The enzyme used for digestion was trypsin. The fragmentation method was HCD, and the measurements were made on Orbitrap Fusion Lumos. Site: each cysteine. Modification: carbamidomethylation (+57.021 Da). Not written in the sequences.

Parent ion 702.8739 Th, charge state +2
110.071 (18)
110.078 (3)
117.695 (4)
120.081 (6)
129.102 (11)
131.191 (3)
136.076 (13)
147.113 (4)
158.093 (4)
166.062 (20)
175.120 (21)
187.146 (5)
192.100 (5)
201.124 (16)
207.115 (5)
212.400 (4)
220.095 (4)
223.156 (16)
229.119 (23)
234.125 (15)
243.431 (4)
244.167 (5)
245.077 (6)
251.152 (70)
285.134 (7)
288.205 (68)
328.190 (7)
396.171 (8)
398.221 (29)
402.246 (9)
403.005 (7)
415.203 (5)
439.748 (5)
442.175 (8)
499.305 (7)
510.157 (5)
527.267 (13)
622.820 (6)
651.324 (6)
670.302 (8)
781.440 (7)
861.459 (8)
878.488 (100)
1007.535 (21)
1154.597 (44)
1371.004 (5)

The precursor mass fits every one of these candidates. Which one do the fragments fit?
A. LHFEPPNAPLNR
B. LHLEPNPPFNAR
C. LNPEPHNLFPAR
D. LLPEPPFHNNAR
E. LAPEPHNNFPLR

A; LHFEPPNAPLNR. b and y ions matched in the spectrum: 11 for A, 3 for B, 1 for C, 1 for D and 2 for E.

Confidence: almost certain, 99%
Annotated peaks:
110.071 → Imm-H
120.081 → Imm-F
158.093 → y1-NH3
175.120 → y1
223.156 → a2
251.152 → b2
285.134 → internal HF
398.221 → b3
402.246 → y3
439.748 → y8^2+
499.305 → y4
527.267 → b4
781.440 → y7
861.459 → y8-NH3
878.488 → y8
1007.535 → y9
1154.597 → y10